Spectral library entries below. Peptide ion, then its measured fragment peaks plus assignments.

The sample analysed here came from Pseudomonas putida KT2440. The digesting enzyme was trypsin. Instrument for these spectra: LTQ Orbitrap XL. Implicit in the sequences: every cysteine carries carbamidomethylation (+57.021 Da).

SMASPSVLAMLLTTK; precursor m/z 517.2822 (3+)
110.071	74	?
120.081	454	?
129.102	436	y1-H2O
136.076	35	?
143.081	705	?
147.112	326	y1
157.133	113	?
167.080	34	internal SP-H2O
175.119	189	?
185.092	218	internal SP
191.084	642	a2
219.080	209	b2
248.160	36	y2
306.922	131	?
349.209	294	y3
462.293	377	y4
575.378	429	y5
642.289	36	b7-H2O
706.413	700	y6
731.449	38	?
777.450	999	y7
890.526	535	y8
ID confidence: 99%

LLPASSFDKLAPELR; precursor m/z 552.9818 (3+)
120.081	834	imm(F)
129.102	999	?
136.076	264	?
141.102	70	internal PA-CO
169.097	132	internal PA
175.119	260	y1
177.102	430	?
185.164	232	?
199.180	700	a2
205.096	250	?
227.174	139	b2
288.202	250	y2
344.182	132	?
344.684	283	?
477.590	217	y13+++
514.295	360	y4
585.330	264	y5
631.834	148	y11++
676.347	385	?
698.418	136	y6
715.882	638	y13++
789.440	586	?
790.460	278	?
902.525	65	?
ID confidence: 99%